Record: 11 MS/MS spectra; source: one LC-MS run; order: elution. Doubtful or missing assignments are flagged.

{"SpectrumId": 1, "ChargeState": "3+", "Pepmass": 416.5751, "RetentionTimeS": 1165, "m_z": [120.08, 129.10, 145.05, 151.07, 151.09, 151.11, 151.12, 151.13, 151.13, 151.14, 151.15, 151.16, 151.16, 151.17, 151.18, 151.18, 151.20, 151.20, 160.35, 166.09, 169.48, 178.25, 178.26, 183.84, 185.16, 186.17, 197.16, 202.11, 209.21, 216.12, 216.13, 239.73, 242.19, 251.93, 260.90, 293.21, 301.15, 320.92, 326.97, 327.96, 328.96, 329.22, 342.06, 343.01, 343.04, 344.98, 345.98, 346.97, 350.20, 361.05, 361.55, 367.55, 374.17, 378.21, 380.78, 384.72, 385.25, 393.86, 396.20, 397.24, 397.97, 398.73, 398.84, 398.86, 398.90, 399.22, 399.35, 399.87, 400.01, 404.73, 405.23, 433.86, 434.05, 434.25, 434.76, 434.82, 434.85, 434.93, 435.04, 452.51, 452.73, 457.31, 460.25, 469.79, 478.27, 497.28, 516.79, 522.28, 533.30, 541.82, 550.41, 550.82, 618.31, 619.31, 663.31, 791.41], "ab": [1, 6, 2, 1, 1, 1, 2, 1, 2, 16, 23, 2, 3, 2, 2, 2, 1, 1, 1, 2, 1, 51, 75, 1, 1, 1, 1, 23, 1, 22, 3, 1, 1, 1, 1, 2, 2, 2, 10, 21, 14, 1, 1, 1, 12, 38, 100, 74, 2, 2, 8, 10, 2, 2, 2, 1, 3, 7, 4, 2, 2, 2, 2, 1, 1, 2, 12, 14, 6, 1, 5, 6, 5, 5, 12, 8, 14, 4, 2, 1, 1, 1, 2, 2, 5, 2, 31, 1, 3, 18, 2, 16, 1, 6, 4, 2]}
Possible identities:
- SKLKKERPDF - 0.90
Mass error: +0.1 ppm
Explained peaks:
  516.79 y_8++
  541.82 b_9++
  663.31 y_5
  396.20 y_6++
  533.30 b_9-NH3++
  216.13 b_2
  791.41 y_6
  166.09 y_1
  460.25 y_7++
  293.21 b_5++
  457.31 b_4
  120.08 immonium F
  329.22 b_3

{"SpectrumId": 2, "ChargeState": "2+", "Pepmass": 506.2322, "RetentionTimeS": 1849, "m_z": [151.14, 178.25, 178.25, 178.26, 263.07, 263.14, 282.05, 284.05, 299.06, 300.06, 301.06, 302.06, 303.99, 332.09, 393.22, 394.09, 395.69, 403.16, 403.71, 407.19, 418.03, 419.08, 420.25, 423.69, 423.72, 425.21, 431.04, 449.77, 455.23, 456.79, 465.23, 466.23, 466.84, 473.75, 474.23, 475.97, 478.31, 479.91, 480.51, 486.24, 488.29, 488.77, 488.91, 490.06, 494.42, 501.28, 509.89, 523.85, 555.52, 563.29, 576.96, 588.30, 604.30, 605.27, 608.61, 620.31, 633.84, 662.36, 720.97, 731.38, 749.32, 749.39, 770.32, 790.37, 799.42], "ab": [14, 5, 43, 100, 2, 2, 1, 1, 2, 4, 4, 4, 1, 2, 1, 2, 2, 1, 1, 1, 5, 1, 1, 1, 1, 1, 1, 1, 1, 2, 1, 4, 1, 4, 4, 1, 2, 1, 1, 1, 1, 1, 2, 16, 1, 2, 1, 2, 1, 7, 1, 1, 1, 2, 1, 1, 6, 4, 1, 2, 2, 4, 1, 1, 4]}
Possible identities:
- M[+15.9949]DSVRSGPF - 0.90
Mass error: +0.7 ppm
Explained peaks:
  563.29 y_5
  749.39 y_7
  474.23 prec-CH4SO++
  662.36 y_6
  263.14 y_2
  263.07 b_2
  731.38 y_7-H2O
  749.32 b_7
  332.09 b_3-H2O
  605.27 b_5
  407.19 y_4
  423.69 b_8++

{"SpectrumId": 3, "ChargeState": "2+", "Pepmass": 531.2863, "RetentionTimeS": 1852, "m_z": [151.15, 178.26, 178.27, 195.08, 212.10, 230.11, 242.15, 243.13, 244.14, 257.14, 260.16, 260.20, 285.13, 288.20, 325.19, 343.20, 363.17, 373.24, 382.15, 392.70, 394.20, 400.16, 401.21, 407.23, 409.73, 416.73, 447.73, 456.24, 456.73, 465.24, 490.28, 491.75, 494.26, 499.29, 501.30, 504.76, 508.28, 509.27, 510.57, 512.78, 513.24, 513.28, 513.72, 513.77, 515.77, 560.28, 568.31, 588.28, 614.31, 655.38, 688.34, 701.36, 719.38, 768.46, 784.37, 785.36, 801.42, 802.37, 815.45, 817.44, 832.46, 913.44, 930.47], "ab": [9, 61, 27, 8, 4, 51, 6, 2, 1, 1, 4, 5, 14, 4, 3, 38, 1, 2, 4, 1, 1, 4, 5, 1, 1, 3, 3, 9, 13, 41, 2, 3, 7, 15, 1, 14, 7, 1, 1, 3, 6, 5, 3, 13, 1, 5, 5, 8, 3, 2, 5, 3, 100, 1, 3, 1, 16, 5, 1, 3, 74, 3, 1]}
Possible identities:
- TQLPQSM[+15.9949]KI - 0.99
Mass error: -0.6 ppm
Explained peaks:
  719.38 y_6
  832.46 y_7
  230.11 b_2
  343.20 b_3
  499.29 prec-CH4SO++
  456.73 b_8-H2O++
  588.28 PQSM[+15.9949]K internal
  494.26 y_4
  242.15 QL internal
  568.31 b_5
  260.20 y_2
  802.37 b_7
  212.10 b_2-H2O
  325.19 b_3-H2O
  701.36 y_6-H2O
  913.44 b_8-NH3
  784.37 b_7-H2O
  416.73 y_7++
  655.38 y_6-CH4SO
  407.23 y_3
  768.46 y_7-CH4SO
  363.17 SM[+15.9949]K internal
  930.47 b_8

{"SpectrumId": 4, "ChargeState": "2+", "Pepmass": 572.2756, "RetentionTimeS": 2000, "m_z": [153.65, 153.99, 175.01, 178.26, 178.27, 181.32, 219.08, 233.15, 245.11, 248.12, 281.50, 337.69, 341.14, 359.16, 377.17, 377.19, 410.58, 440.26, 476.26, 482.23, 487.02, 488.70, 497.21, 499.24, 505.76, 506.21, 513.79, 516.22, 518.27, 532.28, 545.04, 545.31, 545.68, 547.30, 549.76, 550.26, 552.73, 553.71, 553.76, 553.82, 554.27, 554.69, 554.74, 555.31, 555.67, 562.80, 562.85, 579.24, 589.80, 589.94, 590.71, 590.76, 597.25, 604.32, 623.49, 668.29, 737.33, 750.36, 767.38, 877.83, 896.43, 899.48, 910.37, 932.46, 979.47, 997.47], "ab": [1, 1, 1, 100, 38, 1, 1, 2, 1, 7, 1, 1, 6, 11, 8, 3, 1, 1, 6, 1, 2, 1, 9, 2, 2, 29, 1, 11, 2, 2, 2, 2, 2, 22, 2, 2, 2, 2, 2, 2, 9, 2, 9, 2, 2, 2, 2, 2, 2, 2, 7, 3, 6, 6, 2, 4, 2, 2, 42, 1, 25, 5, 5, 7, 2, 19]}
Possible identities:
- GYRVAGYETQ - 0.99
Mass error: +0.9 ppm
Explained peaks:
  767.38 b_7
  896.43 b_8
  547.30 b_5
  997.47 b_9
  359.16 y_3-H2O
  377.17 y_3
  248.12 y_2
  604.32 b_6
  476.26 b_4
  597.25 y_5
  668.29 y_6
  377.19 b_3
  499.24 b_9++
  579.24 y_5-H2O
  750.36 b_7-NH3
  979.47 b_9-H2O

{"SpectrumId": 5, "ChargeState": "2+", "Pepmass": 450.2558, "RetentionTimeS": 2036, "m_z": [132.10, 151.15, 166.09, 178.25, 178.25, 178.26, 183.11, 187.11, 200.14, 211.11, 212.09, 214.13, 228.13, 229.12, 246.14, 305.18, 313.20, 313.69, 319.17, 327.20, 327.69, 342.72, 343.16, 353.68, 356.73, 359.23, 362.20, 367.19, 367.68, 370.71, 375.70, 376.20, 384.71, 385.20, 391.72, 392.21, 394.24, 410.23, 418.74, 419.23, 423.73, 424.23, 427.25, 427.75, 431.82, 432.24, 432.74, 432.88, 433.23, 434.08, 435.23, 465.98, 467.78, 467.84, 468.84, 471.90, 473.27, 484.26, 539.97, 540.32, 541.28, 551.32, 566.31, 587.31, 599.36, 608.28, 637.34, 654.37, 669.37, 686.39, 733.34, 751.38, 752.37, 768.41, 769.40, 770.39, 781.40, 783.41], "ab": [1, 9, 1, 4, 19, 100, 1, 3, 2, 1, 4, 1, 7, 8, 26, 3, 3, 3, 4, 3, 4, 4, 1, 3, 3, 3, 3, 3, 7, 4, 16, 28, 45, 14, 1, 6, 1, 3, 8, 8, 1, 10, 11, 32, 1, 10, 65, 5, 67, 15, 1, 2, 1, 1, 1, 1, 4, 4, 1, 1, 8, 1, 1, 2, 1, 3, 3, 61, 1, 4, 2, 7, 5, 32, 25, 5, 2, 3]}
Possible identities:
- GRVNGGLNL - 0.99
Mass error: -1.6 ppm
Explained peaks:
  654.37 b_7
  384.71 b_8++
  768.41 b_8
  376.20 b_8-NH3++
  246.14 y_2
  375.70 b_8-H2O++
  229.12 y_2-NH3
  541.28 b_6
  751.38 b_8-NH3
  228.13 y_2-H2O
  319.17 b_7-NH3++
  686.39 y_7
  327.69 b_7++
  473.27 y_5
  484.26 b_5
  637.34 b_7-NH3
  359.23 y_3
  313.20 b_3
  587.31 y_6
  132.10 y_1
  214.13 b_2

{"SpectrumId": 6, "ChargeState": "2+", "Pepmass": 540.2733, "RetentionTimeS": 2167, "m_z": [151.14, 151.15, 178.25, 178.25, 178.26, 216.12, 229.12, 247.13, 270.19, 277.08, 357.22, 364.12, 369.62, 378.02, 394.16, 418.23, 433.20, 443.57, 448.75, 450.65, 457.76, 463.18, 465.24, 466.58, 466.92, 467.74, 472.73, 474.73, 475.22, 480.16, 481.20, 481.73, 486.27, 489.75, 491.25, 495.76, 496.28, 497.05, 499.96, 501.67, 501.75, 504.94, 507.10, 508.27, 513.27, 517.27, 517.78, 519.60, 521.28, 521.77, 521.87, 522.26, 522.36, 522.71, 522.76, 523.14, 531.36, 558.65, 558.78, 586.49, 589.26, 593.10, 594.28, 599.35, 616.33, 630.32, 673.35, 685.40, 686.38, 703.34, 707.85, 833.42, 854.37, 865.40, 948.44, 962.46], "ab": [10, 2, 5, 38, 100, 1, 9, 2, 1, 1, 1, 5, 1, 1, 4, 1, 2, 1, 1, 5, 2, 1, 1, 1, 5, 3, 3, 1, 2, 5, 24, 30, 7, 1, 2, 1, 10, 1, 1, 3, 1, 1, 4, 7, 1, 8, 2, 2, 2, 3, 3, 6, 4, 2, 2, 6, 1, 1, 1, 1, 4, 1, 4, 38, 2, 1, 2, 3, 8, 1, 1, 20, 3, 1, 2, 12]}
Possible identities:
- RISEISM[+15.9949]EV - 0.99
Mass error: -0.8 ppm
Explained peaks:
  599.35 b_5
  481.73 b_8++
  481.20 y_4
  833.42 b_7
  962.46 b_8
  229.12 y_2-H2O
  686.38 b_6
  508.27 prec-CH4SO++
  486.27 b_4
  364.12 SM[+15.9949]E internal
  394.16 y_3
  594.28 y_5
  472.73 b_8-H2O++
  247.13 y_2
  463.18 y_4-H2O
  357.22 b_3
  270.19 b_2

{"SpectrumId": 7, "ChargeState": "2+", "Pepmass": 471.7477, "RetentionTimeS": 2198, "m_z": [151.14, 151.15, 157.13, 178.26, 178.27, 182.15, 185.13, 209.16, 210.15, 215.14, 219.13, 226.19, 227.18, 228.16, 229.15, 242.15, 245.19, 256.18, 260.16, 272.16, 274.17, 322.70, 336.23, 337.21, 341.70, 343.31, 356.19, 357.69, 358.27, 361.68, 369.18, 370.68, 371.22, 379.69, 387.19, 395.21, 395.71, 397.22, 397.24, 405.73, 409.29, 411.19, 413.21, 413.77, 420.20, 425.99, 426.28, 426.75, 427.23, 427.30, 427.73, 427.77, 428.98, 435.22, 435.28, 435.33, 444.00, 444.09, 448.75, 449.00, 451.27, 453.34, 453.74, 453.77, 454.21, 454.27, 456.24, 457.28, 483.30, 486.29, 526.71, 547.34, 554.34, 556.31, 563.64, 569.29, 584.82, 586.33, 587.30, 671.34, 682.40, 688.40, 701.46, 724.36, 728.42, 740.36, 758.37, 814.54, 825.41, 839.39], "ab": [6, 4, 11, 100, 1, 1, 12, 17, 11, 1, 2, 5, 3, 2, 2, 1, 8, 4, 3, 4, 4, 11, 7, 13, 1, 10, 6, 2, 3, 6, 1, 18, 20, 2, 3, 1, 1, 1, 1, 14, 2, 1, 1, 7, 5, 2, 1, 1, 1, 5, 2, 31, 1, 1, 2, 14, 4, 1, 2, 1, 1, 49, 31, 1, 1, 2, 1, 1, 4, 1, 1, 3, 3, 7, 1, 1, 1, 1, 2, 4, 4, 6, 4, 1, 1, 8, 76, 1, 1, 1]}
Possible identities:
- ALSDSIHTV - 0.99
Mass error: -1.0 ppm
Explained peaks:
  758.37 y_7
  370.68 y_7-H2O++
  185.13 b_2
  157.13 a_2
  740.36 y_7-H2O
  556.31 y_5
  356.19 y_3
  671.34 y_6
  272.16 b_3
  387.19 b_4
  219.13 y_2
  587.30 b_6
  379.69 y_7++
  413.21 b_8++
  724.36 b_7
  427.23 y_8-H2O++
  569.29 b_6-H2O
  825.41 b_8
  451.27 y_4-H2O
  369.18 b_4-H2O

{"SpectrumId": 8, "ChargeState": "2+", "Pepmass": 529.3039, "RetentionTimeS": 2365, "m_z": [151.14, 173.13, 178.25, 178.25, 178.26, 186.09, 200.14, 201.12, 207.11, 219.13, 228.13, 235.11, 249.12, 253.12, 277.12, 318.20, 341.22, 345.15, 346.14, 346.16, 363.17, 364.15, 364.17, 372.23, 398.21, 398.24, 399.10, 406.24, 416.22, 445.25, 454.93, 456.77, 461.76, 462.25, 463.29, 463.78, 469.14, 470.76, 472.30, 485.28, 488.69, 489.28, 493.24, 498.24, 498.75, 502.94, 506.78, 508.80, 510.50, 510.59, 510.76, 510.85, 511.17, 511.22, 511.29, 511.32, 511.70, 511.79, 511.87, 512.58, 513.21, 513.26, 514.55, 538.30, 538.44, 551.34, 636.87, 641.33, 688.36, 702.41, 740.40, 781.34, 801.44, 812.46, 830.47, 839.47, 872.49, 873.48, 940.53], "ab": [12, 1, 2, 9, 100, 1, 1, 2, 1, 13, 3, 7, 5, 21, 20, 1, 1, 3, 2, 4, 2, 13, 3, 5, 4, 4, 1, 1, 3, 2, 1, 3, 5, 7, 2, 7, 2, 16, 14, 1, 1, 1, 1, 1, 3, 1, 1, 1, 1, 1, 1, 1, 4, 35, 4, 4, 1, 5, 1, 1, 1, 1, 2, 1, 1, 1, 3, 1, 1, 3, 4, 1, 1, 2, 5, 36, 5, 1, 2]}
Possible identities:
- NLQERVVTV - 0.98
Mass error: +0.5 ppm
Explained peaks:
  839.47 b_7
  470.76 b_8++
  219.13 y_2
  462.25 b_8-NH3++
  830.47 y_7
  461.76 b_8-H2O++
  740.40 b_6
  702.41 y_6
  228.13 b_2
  201.12 y_2-H2O
  812.46 y_7-H2O
  641.33 b_5
  200.14 a_2
  318.20 y_3

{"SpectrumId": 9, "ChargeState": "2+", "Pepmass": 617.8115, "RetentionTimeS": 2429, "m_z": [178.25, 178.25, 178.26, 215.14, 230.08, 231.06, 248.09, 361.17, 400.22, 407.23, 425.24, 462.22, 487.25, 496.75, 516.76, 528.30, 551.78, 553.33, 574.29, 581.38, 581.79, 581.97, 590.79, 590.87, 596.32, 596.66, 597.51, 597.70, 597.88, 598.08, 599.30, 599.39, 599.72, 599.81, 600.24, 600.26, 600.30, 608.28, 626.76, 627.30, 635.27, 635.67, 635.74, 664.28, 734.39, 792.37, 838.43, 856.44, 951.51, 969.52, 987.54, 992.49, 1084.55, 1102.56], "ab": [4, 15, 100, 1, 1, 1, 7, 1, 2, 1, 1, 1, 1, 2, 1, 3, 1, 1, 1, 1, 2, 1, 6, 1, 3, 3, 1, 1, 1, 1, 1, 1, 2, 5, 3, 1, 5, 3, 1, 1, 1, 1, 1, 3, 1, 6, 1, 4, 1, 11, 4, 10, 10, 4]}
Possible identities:
- EISLKDSTLDN - 0.99
Mass error: -0.3 ppm
Explained peaks:
  969.52 b_9-H2O
  992.49 y_9
  1084.55 b_10-H2O
  248.09 y_2
  792.37 y_7
  1102.56 b_10
  856.44 b_8-H2O
  987.54 b_9
  664.28 y_6
  496.75 y_9++
  425.24 b_4-H2O
  462.22 y_4
  553.33 b_5-H2O
  361.17 y_3
  215.14 a_2
  230.08 y_2-H2O
  551.78 b_10++
  231.06 y_2-NH3

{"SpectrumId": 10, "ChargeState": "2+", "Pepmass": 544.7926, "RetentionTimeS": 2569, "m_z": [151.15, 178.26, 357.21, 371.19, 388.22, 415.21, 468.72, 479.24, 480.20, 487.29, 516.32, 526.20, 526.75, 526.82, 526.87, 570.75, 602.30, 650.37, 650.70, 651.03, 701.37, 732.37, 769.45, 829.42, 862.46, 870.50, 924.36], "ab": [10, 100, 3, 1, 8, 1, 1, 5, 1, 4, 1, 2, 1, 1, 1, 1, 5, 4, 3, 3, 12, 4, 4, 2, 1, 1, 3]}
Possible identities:
- VQM[+15.9949]QVVQQL - 0.45
- ILM[+15.9949]NNVQQL - 0.35
- MENKVVQLQ - 0.05
Explained peaks for the first candidate:
  701.37 b_6
  388.22 y_3
  602.30 b_5
  487.29 y_4
  829.42 b_7
  371.19 y_3-NH3

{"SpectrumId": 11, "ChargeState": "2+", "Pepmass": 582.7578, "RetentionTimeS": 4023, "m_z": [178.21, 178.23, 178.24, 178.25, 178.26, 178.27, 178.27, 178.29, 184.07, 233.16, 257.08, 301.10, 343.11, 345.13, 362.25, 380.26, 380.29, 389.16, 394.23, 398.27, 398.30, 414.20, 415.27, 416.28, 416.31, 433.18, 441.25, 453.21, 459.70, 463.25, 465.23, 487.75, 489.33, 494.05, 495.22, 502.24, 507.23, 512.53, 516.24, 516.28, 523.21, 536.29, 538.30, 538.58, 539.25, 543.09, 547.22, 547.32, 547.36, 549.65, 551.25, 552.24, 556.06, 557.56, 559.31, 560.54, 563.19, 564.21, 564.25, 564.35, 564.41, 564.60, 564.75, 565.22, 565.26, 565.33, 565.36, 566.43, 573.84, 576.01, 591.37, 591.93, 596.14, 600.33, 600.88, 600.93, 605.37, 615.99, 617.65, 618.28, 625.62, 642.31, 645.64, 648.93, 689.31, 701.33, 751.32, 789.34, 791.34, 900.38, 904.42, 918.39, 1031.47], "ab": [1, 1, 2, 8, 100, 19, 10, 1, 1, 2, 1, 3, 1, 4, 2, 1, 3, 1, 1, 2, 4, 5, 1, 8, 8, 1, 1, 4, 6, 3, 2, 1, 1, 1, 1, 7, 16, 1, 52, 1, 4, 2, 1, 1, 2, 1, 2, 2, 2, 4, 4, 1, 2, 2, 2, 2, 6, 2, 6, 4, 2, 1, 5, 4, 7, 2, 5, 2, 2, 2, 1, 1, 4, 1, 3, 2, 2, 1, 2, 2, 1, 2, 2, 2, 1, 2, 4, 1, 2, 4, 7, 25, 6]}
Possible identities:
- [+42.0106]-ATQADLM[+15.9949]ELD - 0.90
Mass error: -0.5 ppm
Explained peaks:
  918.39 b_8
  1031.47 b_9
  414.20 b_4
  900.38 b_8-H2O
  523.21 y_4
  751.32 y_6
  618.28 y_5-H2O
  642.31 b_6
  789.34 b_7

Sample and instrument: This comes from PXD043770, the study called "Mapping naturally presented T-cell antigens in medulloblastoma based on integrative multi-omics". Derived from Homo sapiens. The spectra come from peptides that were not subjected to protease digestion. MS instrument: Orbitrap Fusion Lumos | fragmentation: CID.